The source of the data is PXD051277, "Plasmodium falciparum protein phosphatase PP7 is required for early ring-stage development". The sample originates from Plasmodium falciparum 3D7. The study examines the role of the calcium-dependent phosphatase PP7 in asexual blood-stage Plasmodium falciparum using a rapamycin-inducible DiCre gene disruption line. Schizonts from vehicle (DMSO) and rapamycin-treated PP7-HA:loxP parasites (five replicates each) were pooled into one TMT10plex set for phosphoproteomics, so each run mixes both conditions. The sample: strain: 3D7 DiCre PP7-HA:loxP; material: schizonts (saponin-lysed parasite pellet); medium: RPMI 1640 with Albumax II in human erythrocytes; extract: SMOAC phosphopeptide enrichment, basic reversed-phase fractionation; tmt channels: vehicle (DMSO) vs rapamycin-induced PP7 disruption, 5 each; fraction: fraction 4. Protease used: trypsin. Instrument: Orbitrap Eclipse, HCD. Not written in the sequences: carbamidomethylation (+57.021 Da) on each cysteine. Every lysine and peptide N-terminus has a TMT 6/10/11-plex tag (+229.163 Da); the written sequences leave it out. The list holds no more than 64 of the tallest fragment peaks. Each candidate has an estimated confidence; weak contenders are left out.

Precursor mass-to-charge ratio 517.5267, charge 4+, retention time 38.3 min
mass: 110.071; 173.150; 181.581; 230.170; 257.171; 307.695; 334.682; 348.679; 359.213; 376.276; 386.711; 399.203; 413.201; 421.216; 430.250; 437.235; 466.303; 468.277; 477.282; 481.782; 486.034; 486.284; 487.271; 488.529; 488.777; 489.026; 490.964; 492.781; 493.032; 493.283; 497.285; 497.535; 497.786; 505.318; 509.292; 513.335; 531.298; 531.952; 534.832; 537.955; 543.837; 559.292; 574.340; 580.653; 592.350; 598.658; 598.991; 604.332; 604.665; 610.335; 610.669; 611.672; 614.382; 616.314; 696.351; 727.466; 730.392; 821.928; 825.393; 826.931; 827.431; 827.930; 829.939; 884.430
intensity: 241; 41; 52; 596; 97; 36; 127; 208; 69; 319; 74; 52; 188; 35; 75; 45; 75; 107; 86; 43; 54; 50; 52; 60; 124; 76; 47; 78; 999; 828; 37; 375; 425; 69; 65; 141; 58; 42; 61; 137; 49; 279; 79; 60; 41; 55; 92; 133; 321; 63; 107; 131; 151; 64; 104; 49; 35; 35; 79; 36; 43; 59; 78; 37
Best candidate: EQEREHKS[+79.9663]EK
Confidence in the match: 0.99
Alternative assignments: none found
Chemical formula: C76[13C]12H147N21[15N]3O30P; Calculated mass: 2066.0766 Da; Cleavages seen: 6 of 9; Residues whose order the peaks leave open: E5-S8
Annotation: y1 at 376.276, y2 at 505.318, b1 at 359.213, b2 at 487.271, b3 at 616.314, b4++ at 386.711, y3-H3PO4 at 574.340, y4-H3PO4++ at 466.303, y5-H3PO4++ at 534.832, b5-NH3 at 884.430, precursor-H3PO4++++ at 493.032, immonium H at 110.071, whole tag at 230.170, precursor-H3PO4++++ M+1 at 493.283